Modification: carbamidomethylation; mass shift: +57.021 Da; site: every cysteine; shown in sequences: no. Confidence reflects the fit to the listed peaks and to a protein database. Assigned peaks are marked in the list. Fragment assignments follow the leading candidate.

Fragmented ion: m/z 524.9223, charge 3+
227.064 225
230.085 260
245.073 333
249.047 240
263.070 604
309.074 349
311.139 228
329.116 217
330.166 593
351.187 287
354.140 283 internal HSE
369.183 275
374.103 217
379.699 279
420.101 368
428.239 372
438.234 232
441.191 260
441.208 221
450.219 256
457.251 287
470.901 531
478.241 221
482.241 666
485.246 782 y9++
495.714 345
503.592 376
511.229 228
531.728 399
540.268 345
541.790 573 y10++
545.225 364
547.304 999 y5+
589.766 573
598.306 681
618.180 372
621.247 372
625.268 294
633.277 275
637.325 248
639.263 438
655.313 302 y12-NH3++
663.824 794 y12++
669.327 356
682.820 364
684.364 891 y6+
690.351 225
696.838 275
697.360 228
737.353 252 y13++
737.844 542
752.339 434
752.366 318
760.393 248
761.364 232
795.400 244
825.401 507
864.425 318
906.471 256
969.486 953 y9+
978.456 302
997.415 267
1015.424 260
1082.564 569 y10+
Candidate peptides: {"VM[Oxidation]DELN[Deamidated]GLHSELAK": "55%"}
Neutral mass: 1571.745 Da

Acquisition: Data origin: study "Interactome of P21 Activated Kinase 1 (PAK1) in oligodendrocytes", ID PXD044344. Sample source (organism): Rattus norvegicus. The study asks which proteins bind P21-activated kinase 1 (PAK1) in oligodendrocytes, to find candidate regulators that keep PAK1 inactive during myelin formation. PAK1 was immunoprecipitated from primary rat oligodendrocyte cultures and its binding partners were identified by mass spectrometry. Recorded for this sample: material: primary oligodendrocyte culture cells; treatment: anti-PAK1 immunoprecipitation; time: 4 days in vitro; extract: PAK1 immunoprecipitate, in-gel trypsin digest. Digestion enzyme: trypsin. Instrument of acquisition: timsTOF Pro.